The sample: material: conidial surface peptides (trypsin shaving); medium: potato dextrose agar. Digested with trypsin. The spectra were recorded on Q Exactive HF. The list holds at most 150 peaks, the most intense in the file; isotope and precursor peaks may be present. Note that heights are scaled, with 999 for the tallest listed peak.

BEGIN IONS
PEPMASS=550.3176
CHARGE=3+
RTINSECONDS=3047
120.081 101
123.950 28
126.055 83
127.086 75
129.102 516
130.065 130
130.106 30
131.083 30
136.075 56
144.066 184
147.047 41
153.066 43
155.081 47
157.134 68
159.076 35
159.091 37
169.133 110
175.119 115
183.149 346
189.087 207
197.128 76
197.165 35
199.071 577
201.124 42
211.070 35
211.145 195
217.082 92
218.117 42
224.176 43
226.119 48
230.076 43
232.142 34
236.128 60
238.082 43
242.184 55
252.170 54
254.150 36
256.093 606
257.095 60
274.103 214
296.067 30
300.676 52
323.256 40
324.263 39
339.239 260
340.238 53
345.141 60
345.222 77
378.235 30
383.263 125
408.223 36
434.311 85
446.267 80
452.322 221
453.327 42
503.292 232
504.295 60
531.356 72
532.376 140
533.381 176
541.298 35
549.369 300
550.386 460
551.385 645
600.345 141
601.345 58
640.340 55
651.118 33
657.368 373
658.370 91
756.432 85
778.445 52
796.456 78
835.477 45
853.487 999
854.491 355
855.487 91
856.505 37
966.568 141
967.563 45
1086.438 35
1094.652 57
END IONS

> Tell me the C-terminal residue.
Arginine, R.

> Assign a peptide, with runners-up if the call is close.
DTGAPIKIPVGPGTLGR
Match confidence: 99%
Could also be: -

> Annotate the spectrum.
- 127.086: int GP-CO
- 155.081: int GP
- 159.076: int TG
- 169.133: int PV-CO
- 175.119: y1
- 183.149: int PI-CO
- 189.087: a2
- 197.128: int PV
- 199.071: b2-H2O
- 211.145: int PI
- 217.082: b2
- 226.119: int GAP
- 232.142: y2
- 242.184: int IK
- 254.150: int PVG
- 256.093: b3-H2O
- 257.095: b3-H2O iso1
- 274.103: b3
- 300.676: y6^2+
- 339.239: int PIK
- 345.141: b4
- 345.222: y3
- 408.223: int PVGPG
- 446.267: y4
- 452.322: int PIKI
- 453.327: int PIKI iso1
- 503.292: y5
- 504.295: y5 iso1
- 600.345: y6
- 601.345: y6 iso1
- 640.340: y7-NH3
- 657.368: y7
- 658.370: y7 iso1
- 756.432: y8
- 778.445: b8-H2O
- 796.456: b8
- 835.477: y9-H2O
- 853.487: y9
- 854.491: y9 iso1
- 855.487: y9 iso2
- 966.568: y10
- 967.563: y10 iso1
- 1094.652: y11